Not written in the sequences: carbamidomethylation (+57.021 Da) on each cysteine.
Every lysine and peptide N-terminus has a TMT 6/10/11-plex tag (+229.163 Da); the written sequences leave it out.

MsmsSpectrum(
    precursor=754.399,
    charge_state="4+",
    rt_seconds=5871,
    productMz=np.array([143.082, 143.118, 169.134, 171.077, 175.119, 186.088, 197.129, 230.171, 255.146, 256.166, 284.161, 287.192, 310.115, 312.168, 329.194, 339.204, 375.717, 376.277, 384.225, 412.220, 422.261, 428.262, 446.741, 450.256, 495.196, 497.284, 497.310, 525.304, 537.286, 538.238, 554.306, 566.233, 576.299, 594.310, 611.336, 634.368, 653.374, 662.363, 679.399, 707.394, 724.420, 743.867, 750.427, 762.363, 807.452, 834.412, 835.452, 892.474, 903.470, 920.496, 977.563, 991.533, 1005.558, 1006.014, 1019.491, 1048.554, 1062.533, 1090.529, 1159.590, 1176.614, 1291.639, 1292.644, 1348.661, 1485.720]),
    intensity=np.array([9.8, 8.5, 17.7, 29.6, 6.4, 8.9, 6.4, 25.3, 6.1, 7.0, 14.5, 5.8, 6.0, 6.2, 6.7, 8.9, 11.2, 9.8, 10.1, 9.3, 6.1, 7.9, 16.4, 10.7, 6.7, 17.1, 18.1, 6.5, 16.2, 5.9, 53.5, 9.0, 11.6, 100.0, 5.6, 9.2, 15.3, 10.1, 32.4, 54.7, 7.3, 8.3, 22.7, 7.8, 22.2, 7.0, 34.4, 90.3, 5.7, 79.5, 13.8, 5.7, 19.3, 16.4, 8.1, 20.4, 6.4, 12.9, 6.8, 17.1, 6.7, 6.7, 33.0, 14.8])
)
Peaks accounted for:
mz,ion
143.08,internal P[+15.9949]G-CO
169.13,internal PV-CO
171.08,internal P[+15.9949]G
175.12,y(1)
186.09,internal QG
197.13,internal PV
230.17,whole tag
255.15,y(2)-NH3
284.16,internal GLP[+15.9949]
287.19,b(1)
310.12,internal HGD
312.17,y(3)-NH3
329.19,y(3)
375.72,y(8)++
412.22,internal QGLP[+15.9949]
422.26,a(2)
450.26,b(2)
497.28,y(5)
525.30,internal P[+15.9949]GLAGL
537.29,b(3)
554.31,y(6)
576.30,y(19)+++
594.31,b(4)
653.37,y(7)
679.40,a(5)
707.39,b(5)
750.43,y(8)
807.45,y(9)
835.45,b(6)
892.47,b(7)
903.47,y(10)-NH3
920.50,y(10)
977.56,a(8)
991.53,y(11)
1005.56,b(8)
1048.55,y(12)
1159.59,y(13)-NH3
1176.61,y(13)
1291.64,y(14)
1292.64,y(14) isotope
1348.66,y(15)
1485.72,y(16)
Matches:
  GYSGLQGLP[+15.9949]GLAGLHGDQGAP[+15.9949]GPVGPAGPR: favoured, 65%

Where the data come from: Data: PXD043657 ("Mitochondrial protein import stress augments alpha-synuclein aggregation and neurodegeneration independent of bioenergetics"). Derived from Mus musculus. The sample: material: spinal cord, Triton X-100 insoluble fraction; extract: 0.5% Triton X-100 insoluble fraction. Enzyme: trypsin. The spectra were recorded on Orbitrap Fusion Lumos.